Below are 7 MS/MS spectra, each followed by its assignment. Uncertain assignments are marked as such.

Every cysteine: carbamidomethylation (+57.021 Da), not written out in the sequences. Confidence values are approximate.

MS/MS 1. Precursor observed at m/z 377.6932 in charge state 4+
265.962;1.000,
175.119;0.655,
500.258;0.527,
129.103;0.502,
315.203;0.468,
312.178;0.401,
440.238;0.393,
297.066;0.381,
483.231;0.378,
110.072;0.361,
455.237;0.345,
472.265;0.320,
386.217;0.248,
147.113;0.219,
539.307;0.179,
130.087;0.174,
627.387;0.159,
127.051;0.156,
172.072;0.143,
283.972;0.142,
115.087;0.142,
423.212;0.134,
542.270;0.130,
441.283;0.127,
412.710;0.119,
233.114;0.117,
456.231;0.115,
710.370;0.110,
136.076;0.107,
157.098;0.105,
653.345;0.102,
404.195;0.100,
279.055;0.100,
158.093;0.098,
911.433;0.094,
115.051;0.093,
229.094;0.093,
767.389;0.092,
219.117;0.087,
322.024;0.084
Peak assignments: y1+ +R at 175.119 | y2+ +H at 312.178 | y3+ +Q at 440.238 | y4+ +V at 539.307 | y5+ +N at 653.345 | y6+ +G at 710.370 | y7+ +G at 767.389 | y8++ +G at 412.710 | y9++ +S at 456.231 | y13+++ at 455.237 | b4+ at 386.217 | b5+ +N at 500.258 | y1-NH3+ at 158.093 | y3-NH3+ at 423.212 | y8-NH3++ at 404.195 | b2-H2O+ at 127.051 | b5-NH3+ at 483.231 | a5+ at 472.265 | internal GG at 115.051 | internal GN at 172.072 | internal GGN at 229.094 | H immonium at 110.072
Ranking:
1. GSR(+28.03)GNPSGGGNVQHR: 85%
2. none of these: 15%
Modified residues: dimethylation on R3; Error: +2.5 ppm; Explained intensity: 55%; Source protein: RNA-binding protein EWS (EWSR1, Q01844); Taxon: Homo sapiens; Measured neutral mass: 1506.744 Da

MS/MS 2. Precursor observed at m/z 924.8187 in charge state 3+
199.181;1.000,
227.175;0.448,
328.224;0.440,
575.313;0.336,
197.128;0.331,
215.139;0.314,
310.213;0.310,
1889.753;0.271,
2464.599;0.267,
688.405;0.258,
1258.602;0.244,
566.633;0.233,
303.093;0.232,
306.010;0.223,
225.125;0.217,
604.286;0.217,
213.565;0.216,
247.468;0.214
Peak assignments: b2+ +LL at 227.175 | b3+ +T at 328.224 | b3-H2O+ at 310.213 | a2+ at 199.181
Ranking:
1. LLTTILHSDGDLTEQGKISKPDM(+15.99)SR picked at isotope +1: 55%
2. none of these: 45%
Measured neutral mass: 2771.434 Da (M+1 peak)

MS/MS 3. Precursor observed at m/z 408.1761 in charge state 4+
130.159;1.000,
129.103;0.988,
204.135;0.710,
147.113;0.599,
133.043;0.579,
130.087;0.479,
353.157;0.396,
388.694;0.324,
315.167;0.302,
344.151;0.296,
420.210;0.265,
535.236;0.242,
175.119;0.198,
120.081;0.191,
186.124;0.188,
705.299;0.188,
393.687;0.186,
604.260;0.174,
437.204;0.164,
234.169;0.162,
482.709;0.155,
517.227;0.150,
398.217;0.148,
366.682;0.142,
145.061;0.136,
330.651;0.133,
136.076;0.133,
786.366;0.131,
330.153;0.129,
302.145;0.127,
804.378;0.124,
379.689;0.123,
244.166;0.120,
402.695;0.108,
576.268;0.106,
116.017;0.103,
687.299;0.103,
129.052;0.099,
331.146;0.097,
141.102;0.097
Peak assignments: y1+ +K at 147.113 | y2+ +G at 204.135 | y4+ +SE at 420.210 | y5+ +D at 535.236 | b2+ +SG at 145.061 | b6+ at 604.260 | b7+ +T at 705.299 | b7++ at 353.157 | b8+ +V at 804.378 | b8++ at 402.695 | b9++ +C at 482.709 | y1-H2O+ at 129.103 | y1-NH3+ at 130.087 | y2-H2O+ at 186.124 | y3-H2O+ at 315.167 | y5-H2O+ at 517.227 | b7-H2O+ at 687.299 | b7-H2O++ at 344.151 | b8-H2O+ at 786.366 | b8-H2O++ at 393.687 | a6+ at 576.268 | C(cam) immonium at 133.043
Ranking:
1. SGGQHHTVCMDSEGK: 99%
Modified residues: only the fixed ones; Error: +5.0 ppm; Explained intensity: 65%; Source protein: Regulator of chromosome condensation (RCC1, P18754); Taxon: Homo sapiens; Measured neutral mass: 1628.675 Da

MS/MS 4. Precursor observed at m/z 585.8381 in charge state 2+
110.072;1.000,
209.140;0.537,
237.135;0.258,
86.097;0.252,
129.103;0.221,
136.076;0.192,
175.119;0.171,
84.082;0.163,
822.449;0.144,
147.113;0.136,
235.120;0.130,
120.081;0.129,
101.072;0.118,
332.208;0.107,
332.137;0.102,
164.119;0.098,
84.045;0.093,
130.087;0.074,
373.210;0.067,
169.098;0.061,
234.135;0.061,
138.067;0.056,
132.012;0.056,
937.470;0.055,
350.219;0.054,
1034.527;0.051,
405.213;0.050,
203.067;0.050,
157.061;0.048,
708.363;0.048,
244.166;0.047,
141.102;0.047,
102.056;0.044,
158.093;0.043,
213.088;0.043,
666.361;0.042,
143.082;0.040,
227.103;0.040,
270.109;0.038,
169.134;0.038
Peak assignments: y1+ +K at 147.113 | y6+ at 708.363 | b2+ +HV at 237.135 | b3+ +I at 350.219 | y1-H2O+ at 129.103 | y1-NH3+ at 130.087 | y3-NH3+ at 405.213 | b3-H2O+ at 332.208 | a2+ at 209.140 | Q-NH3 immonium at 84.045 | K-NH3 immonium at 84.082 | L/I immonium at 86.097 | Q immonium at 101.072 | H immonium at 110.072 | F immonium at 120.081
Ranking:
1. HVILGTQQFK: 75%
2. none of these: 25%
Measured neutral mass: 1169.662 Da

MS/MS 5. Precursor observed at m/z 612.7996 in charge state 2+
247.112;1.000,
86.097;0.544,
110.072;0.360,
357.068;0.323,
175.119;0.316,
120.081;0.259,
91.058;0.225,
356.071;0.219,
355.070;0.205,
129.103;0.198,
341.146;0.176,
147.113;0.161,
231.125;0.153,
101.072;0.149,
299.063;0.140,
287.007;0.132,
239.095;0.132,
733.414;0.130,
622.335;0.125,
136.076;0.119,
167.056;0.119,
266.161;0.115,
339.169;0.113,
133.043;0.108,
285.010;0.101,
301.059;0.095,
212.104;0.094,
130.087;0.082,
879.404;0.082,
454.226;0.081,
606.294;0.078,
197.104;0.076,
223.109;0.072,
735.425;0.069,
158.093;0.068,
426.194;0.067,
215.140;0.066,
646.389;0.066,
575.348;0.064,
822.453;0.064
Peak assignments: y2+ +PM at 247.112 | b2+ +KH at 266.161 | b5+ +PNE at 606.294 | b7+ +IC at 879.404 | internal PNE at 341.146 | internal PNEI at 454.226 | L/I immonium at 86.097 | H immonium at 110.072 | C(cam) immonium at 133.043
Ranking:
1. KHPNEICVPM: 65%
2. none of these: 35%
Measured neutral mass: 1223.585 Da

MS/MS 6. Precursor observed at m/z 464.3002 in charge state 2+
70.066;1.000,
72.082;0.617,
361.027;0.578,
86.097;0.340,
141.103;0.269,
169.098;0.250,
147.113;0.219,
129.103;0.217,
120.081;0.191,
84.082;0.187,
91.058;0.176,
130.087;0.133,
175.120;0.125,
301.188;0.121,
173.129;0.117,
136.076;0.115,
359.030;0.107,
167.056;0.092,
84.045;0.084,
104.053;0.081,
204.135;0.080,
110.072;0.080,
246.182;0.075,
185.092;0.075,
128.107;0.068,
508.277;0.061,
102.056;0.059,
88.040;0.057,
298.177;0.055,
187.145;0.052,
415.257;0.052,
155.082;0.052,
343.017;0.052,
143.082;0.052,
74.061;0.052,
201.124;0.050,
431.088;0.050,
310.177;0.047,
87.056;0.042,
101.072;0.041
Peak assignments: y1+ +K at 147.113 | y2+ +V at 246.182 | b2+ +PA at 169.098 | y1-H2O+ at 129.103 | y1-NH3+ at 130.087 | a2+ at 141.103 | internal VT-CO at 173.129 | internal VT at 201.124 | internal VTTL at 415.257 | P immonium at 70.066 | V immonium at 72.082 | T immonium at 74.061 | K-NH3 immonium at 84.082 | L/I immonium at 86.097
Ranking:
1. PAVTTLVVK: 30%
2. none of these: 70%
Measured neutral mass: 926.586 Da

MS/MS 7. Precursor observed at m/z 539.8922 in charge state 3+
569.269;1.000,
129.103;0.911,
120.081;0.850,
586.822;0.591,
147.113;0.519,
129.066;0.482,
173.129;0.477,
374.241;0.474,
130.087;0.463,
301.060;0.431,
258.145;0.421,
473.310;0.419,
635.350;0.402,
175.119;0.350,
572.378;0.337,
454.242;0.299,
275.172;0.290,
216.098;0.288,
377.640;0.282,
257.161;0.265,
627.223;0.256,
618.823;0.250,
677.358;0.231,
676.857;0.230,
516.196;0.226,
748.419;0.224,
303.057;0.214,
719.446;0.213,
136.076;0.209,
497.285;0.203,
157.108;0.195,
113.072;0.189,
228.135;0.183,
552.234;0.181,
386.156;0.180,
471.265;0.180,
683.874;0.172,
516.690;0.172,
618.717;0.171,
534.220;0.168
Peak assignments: y1+ +K at 147.113 | b4+ at 454.242 | b5+ +D at 569.269 | b10++ at 627.223 | y1-H2O+ at 129.103 | y1-NH3+ at 130.087 | y6-H2O++ at 386.156 | y8-H2O++ at 516.196 | y8-NH3++ at 516.690 | b5-NH3+ at 552.234 | b10-NH3++ at 618.717 | precursor-NH3+++ at 534.220 | F immonium at 120.081
Ranking:
1. RPAEDMEEEQAFK with a calcium ion in place of two protons (+37.947 Da) (unlocalised): 40%
2. none of these: 60%
Measured neutral mass: 1616.655 Da

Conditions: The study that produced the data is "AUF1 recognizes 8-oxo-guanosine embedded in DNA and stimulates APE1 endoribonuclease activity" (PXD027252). In terms of species, the sample is from Homo sapiens. The digestion used trypsin. Spectra were recorded on Q Exactive using HCD fragmentation.